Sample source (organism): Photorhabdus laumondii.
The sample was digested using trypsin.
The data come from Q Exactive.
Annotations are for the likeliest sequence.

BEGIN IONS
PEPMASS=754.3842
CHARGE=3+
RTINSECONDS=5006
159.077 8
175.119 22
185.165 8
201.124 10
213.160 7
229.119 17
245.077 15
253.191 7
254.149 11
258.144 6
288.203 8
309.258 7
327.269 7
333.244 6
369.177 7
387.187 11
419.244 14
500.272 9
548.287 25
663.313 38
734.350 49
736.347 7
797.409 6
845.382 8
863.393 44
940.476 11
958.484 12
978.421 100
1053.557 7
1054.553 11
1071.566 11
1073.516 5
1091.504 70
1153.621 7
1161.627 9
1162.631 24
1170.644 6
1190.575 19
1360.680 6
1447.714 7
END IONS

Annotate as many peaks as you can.
y1 +R: 175.119
y2 +L: 288.203
y3 +M: 419.244
y4 +E: 548.287
y5 +D: 663.313
y6 +A: 734.350
y7 +E: 863.393
y8 +D: 978.421
y9 +L: 1091.504
y10 +V: 1190.575
y12 +GL: 1360.680
y13 +S: 1447.714
b2 +GT: 159.077
b4 +LD: 387.187
b5 +L: 500.272
b10: 958.484
b11 +L: 1071.566
b12 +V: 1170.644
y7-H2O: 845.382
b3-H2O: 254.149
b4-H2O: 369.177
b8-NH3: 797.409
b10-H2O: 940.476
b11-H2O: 1053.557
b12-NH3: 1153.621
LV-CO internal: 185.165
LS internal: 201.124
LV internal: 213.160
LD internal: 229.119
DE internal: 245.077
LSG internal: 258.144

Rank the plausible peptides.
GTLDLSNLSGLVLDEADEMLR
Chance of being right: 99%
Other possibilities: -